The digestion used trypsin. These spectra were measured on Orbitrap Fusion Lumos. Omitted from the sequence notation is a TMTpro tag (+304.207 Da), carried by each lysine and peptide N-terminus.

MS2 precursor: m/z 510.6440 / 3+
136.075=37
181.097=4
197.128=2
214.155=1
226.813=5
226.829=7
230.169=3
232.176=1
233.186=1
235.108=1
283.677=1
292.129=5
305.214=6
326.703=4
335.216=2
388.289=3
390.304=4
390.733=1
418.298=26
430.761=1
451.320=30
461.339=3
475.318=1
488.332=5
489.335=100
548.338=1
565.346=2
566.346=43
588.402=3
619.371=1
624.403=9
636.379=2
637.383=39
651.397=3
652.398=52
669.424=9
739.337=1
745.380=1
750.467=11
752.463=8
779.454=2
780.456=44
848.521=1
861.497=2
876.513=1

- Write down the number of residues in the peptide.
  The peptide has 8 residues.

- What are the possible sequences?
  1. LAYQLADK: very high, 99%

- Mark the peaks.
  imm Y (136.075) | AY internal (235.108) | y2++ (283.677) | YQ internal (292.129) | cleaved tag (305.214) | a1+ (390.304) | b1+ (418.298) | y5-H2O++ (430.761) | y1+ (451.320) | a2+ (461.339) | b2+ (489.335) | y2-H2O+ (548.338) | y2+ (566.346) | y3-H2O+ (619.371) | a3+ (624.403) | y3+ (637.383) | b3+ (652.398) | y4+ (750.467) | a4+ (752.463) | b4+ (780.456) | y5-NH3+ (861.497) | b5-NH3+ (876.513)

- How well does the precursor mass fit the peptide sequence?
  The calculated m/z is 510.6443, so the error is -0.6 ppm.